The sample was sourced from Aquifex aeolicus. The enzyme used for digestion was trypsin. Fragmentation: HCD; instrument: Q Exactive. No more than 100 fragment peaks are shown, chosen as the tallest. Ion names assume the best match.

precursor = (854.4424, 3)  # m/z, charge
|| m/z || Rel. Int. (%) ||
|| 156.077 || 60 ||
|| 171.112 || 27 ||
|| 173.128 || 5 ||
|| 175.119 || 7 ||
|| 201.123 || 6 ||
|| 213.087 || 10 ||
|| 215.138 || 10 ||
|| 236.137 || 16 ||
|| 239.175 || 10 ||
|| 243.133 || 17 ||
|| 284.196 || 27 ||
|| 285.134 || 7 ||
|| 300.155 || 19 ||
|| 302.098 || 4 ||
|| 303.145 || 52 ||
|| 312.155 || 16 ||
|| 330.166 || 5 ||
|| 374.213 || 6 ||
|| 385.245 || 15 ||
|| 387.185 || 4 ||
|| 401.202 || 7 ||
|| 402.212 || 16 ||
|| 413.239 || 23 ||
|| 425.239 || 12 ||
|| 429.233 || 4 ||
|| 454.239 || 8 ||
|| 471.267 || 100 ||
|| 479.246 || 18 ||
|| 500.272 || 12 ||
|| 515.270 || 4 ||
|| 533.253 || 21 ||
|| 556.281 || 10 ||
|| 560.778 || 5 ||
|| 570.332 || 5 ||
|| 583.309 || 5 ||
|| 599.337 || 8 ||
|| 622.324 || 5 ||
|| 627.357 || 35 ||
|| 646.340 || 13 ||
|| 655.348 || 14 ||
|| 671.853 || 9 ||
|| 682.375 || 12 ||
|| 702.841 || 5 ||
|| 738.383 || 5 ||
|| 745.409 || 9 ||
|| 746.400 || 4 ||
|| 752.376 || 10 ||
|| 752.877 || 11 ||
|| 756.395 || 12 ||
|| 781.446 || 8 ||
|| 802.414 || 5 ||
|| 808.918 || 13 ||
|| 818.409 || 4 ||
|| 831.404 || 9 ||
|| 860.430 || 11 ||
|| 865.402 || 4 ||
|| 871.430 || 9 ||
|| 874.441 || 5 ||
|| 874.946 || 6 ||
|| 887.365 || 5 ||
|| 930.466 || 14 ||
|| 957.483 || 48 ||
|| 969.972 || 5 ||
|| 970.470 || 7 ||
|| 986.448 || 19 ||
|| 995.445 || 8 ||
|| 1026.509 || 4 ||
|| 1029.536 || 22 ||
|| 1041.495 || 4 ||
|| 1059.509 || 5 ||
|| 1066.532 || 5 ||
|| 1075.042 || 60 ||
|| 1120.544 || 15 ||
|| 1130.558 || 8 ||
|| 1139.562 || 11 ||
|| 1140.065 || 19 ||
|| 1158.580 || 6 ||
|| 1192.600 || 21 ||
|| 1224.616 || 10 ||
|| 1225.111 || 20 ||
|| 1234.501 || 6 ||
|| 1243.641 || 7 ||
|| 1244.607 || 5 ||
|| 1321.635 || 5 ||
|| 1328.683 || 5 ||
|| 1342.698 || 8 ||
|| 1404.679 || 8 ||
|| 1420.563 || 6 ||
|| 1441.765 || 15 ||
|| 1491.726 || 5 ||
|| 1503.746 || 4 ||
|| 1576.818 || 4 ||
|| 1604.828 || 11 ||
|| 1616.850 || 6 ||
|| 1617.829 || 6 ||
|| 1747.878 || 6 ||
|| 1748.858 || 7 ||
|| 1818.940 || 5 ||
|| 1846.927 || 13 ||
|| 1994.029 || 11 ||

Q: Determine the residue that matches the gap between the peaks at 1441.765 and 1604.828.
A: With a residue mass of 163.063, tyrosine (Y) matches the gap of 163.063.

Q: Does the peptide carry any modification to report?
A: Nope.

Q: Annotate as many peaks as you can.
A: 156.08 = y1, 171.11 = b2, 213.09 = internal PD, 215.14 = internal IE-CO, 243.13 = internal IE, 284.20 = b3, 285.13 = y2-H2O, 300.16 = internal GIE, 303.15 = y2, 312.16 = internal PDV, 385.25 = a4, 402.21 = y3, 413.24 = b4, 425.24 = internal PDVI, 479.25 = y8++, 533.25 = y4, 556.28 = internal PDVIM, 560.78 = y9++, 622.32 = b11++, 646.34 = y5, 655.35 = internal PDVIMV, 671.85 = b12++, 745.41 = y6, 752.88 = y13++, 860.43 = y7, 957.48 = y8, 969.97 = y16++, 970.47 = y16++ 13C, 1026.51 = y17++, 1066.53 = y18-NH3++, 1075.04 = y18++, 1120.54 = y9, 1130.56 = y19-H2O++, 1139.56 = y19++, 1140.07 = y19++ 13C, 1224.62 = y21++, 1225.11 = y21++ 13C, 1243.64 = b11, 1342.70 = b12, 1441.77 = b13, 1604.83 = b14

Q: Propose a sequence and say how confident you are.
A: IGIEPIYDRGEVVYPDVIMVFH
Confidence: 99%
Alternative assignments: none close

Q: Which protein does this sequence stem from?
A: Ferredoxin oxidoreductase (ENJ61_06590, A0A7C5QA50), residues 60 to 81.

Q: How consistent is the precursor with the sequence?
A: With a calculated m/z of 854.4418, the error comes to +0.7 ppm.